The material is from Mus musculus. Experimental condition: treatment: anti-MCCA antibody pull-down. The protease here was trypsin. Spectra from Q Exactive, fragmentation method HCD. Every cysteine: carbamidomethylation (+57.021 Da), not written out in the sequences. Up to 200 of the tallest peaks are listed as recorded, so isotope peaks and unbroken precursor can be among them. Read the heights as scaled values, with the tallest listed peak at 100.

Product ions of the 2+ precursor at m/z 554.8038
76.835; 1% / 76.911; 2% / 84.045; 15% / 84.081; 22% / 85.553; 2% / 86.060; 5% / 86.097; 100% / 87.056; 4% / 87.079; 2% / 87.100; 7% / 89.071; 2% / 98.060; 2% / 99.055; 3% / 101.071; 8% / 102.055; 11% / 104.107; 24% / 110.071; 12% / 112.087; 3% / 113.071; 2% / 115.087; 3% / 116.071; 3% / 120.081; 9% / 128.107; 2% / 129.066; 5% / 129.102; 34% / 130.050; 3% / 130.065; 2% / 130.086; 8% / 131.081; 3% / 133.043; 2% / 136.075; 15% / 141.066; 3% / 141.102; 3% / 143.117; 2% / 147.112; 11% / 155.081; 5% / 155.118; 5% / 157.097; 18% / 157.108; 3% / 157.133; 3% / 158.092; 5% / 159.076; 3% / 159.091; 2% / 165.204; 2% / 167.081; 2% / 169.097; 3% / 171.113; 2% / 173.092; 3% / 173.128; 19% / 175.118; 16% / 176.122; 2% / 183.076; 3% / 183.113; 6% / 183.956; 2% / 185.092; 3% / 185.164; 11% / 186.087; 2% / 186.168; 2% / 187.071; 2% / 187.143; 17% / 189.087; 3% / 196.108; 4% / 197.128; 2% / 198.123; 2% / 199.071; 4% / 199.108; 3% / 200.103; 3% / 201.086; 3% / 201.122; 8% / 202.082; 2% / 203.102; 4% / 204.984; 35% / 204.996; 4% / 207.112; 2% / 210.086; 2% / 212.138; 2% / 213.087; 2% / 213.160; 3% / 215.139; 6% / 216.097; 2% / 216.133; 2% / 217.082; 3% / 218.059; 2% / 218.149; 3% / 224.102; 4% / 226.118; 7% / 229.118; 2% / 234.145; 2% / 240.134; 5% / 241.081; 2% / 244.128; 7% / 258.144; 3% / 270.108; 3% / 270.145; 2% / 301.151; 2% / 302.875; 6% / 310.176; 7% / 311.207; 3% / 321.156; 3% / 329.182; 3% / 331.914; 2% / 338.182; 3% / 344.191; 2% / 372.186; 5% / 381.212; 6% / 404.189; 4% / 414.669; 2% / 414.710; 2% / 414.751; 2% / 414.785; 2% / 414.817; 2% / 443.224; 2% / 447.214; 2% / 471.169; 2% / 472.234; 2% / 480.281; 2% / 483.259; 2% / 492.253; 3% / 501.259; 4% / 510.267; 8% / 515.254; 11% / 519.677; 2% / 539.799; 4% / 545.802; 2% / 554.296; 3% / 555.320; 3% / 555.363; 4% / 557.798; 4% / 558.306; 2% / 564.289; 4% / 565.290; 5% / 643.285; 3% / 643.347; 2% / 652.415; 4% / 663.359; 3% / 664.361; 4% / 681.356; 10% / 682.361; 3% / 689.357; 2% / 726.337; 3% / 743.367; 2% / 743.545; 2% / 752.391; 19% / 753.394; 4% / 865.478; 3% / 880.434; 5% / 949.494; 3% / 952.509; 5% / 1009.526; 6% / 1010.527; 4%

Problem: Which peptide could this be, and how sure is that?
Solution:
1) VGSLASNVAYK [0.99]

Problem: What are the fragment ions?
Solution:
| m/z | ion |
|---|---|
| 86.10 | imm. L/I |
| 129.10 | a2 |
| 84.08 | imm. K-NH3 |
| 752.39 | y7 |
| 157.10 | b2 |
| 136.08 | imm. Y |
| 147.11 | y1 |
| 681.36 | y6 |
| 130.09 | y1-NH3 |
| 310.18 | y2 |
| 87.10 | imm. L/I isotope |
| 226.12 | b3-H2O |
| 244.13 | b3 |
| 381.21 | y3 |
| 1009.53 | y10 |
| 372.19 | int. ASNV |
| 952.51 | y9 |
| 240.13 | int. GSL-H2O |
| 753.39 | y7 isotope |
| 87.06 | imm. N |
| 1010.53 | y10 isotope |
| 329.18 | int. GSLA |
| 865.48 | y8 |
| 258.14 | int. GSL |
| 682.36 | y6 isotope |
| 545.80 | precursor-H2O^2 |
| 480.28 | y4 |
| 216.13 | a3 |
| 301.15 | int. SNV |

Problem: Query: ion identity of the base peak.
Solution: m/z 86.097 represents imm. L/I, namely the immonium ion of leucine or isoleucine.